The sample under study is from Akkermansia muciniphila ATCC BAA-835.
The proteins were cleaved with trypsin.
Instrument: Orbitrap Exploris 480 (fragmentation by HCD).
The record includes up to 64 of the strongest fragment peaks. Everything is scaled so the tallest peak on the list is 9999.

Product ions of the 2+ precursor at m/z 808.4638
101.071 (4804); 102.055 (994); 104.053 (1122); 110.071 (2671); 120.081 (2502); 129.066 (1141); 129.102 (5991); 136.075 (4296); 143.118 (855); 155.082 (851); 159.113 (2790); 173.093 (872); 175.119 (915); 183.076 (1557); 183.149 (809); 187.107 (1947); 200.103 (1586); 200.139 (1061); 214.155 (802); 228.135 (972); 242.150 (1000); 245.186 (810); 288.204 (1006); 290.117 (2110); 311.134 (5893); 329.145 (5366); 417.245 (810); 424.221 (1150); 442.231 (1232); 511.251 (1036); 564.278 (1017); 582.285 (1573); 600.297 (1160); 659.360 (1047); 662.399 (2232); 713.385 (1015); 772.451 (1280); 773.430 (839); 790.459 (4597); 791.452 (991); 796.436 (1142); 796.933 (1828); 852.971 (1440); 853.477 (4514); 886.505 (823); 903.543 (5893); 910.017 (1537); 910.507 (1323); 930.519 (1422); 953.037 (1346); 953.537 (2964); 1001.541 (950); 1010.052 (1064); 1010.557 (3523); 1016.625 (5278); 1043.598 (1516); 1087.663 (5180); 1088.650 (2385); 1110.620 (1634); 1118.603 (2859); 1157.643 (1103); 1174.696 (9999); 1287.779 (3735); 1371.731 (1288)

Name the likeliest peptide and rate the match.
EAQLSALLQRFNIL [99%]

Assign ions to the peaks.
245.186 y(2), 662.399 y(5), 790.459 y(6), 903.543 y(7), 1016.625 y(8), 1087.663 y(9), 1174.696 y(10), 1287.779 y(11), 329.145 b(3), 442.231 b(4), 600.297 b(6), 713.385 b(7), 1110.620 b(10), 1371.731 b(12), 773.430 y(6)-NH3, 886.505 y(7)-NH3, 183.076 b(2)-H2O, 311.134 b(3)-H2O, 424.221 b(4)-H2O, 511.251 b(5)-H2O, 582.285 b(6)-H2O, 102.055 a(1), 173.093 a(2), 200.103 int AQ, 200.139 int NI-CO, 214.155 int QL-CO, 228.135 int NI, 242.150 int QL, 101.071 immonium Q, 120.081 immonium F

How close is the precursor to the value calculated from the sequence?
Theory gives m/z 808.4619; the error is then +2.3 ppm.

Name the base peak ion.
At m/z 1174.696 the ion is y(10), which denotes the last 10 residues (SALLQRFNIL), charge 1+.

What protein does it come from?
4-hydroxy-tetrahydrodipicolinate synthase (dapA, B2UMF2), residues 280 to 293.